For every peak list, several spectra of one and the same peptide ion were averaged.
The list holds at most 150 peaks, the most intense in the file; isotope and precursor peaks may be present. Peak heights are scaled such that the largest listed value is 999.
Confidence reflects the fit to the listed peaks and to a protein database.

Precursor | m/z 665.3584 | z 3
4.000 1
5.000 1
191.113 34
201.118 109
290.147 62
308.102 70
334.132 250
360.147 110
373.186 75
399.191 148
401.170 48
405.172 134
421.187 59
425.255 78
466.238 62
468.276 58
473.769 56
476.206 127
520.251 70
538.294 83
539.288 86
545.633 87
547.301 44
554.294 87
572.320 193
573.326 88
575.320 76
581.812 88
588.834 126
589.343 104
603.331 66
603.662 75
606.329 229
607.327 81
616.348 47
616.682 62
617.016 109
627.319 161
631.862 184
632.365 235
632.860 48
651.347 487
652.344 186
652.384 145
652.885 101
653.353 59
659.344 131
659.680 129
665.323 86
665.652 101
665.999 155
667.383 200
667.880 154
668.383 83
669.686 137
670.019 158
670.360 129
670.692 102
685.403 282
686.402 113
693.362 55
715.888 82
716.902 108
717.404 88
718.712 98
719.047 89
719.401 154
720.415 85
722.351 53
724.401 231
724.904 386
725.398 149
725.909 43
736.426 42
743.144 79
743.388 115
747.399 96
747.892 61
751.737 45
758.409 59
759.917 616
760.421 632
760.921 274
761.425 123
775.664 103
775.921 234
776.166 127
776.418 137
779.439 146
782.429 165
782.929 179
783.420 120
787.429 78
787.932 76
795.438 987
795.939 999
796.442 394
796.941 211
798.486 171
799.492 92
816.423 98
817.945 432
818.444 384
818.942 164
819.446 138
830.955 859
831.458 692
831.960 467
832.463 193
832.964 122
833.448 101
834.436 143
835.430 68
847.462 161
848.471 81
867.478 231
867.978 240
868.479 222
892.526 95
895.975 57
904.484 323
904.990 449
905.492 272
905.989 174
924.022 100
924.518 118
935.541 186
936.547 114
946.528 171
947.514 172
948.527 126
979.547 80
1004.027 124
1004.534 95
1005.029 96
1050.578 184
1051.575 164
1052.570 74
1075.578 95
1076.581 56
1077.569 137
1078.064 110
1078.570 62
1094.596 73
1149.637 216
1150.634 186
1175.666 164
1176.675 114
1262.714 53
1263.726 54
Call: GEFAAANAIVDHLIFHLR
Match confidence: 0.99
Theoretical neutral mass: 1993.0534 Da
Bonds covered: 14 of 17
Residues the ladder does not order: G1-E2, H16-R18
Fragment assignments: 290.147 FAA internal; 334.132 b3; 405.172 b4; 425.255 y3; 468.276 y7(2+); 476.206 b5; 572.320 y4; 573.326 y4 iso1; 575.320 y9(2+); 603.331 y16(3+); 603.662 y16(3+) iso1; 631.862 y10(2+); 632.365 y10(2+) iso1; 632.860 y10(2+) iso2; 659.344 prec-H2O(3+); 659.680 prec-H2O(3+) iso1; 667.383 y11(2+); 667.880 y11(2+) iso1; 668.383 y11(2+) iso2; 685.403 y5; 686.402 y5 iso1; 715.888 y12-NH3(2+); 724.401 y12(2+); 724.904 y12(2+) iso1; 725.398 y12(2+) iso2; 725.909 y12(2+) iso3; 759.917 y13(2+); 760.421 y13(2+) iso1; 760.921 y13(2+) iso2; 761.425 y13(2+) iso3; 795.438 y14(2+); 795.939 y14(2+) iso1; 796.442 y14(2+) iso2; 796.941 y14(2+) iso3; 798.486 y6; 799.492 y6 iso1; 830.955 y15(2+); 831.458 y15(2+) iso1; 831.960 y15(2+) iso2; 832.463 y15(2+) iso3; 895.975 y16-NH3(2+); 904.484 y16(2+); 904.990 y16(2+) iso1; 905.492 y16(2+) iso2; 905.989 y16(2+) iso3; 935.541 y7; 936.547 y7 iso1; 1050.578 y8; 1051.575 y8 iso1; 1052.570 y8 iso2; 1149.637 y9; 1150.634 y9 iso1; 1262.714 y10; 1263.726 y10 iso1

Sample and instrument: The sample was obtained from Zea mays. Fragmentation | CID.